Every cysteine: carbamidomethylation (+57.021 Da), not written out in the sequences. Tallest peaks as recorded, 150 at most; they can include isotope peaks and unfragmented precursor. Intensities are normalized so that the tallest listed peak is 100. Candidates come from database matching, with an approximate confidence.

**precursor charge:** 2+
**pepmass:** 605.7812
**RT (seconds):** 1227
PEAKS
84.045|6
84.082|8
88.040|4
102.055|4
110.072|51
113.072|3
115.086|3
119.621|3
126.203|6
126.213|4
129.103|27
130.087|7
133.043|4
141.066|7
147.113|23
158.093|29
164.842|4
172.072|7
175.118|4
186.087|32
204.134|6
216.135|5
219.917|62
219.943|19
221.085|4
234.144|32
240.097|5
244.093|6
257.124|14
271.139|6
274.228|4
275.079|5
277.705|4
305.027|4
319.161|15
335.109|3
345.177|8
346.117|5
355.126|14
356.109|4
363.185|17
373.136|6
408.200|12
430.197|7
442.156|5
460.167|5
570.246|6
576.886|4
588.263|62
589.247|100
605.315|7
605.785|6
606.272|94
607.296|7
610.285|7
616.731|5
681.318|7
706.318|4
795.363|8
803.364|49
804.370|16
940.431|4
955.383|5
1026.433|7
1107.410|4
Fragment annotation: y1 at 175.118 | y5 at 706.318 | y6 at 803.364 | y7 at 940.431 | b2 at 172.072 | b3 at 271.139 | b4 at 408.200 | y1-NH3 at 158.093 | b8-NH3^2 at 430.197 | precursor^2 at 605.785 | imm(H) at 110.072 | imm(C(cam)) at 133.043 | y6 M+1 at 804.370
Sequence: NGVHPSHFCR (confidence 0.98)
PTMs: only the fixed ones; Formula: C51H75N19O14S; Calculated mass: 1209.5462 Da; Precursor mass error: +1.4 ppm; Matched intensity: 22%; Backbone bonds with an ion: 5 of 9; Source protein: Small ribosomal subunit protein eS19A (RpS19a, P39018); Species: Drosophila melanogaster

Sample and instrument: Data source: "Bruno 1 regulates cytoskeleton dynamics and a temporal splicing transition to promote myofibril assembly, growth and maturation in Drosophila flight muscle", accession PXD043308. The sample was prepared from Drosophila melanogaster. Experimental condition: material: flight muscle. Peptides were produced with trypsin as the protease. Fragment spectra were generated by HCD and measured on Q Exactive HF.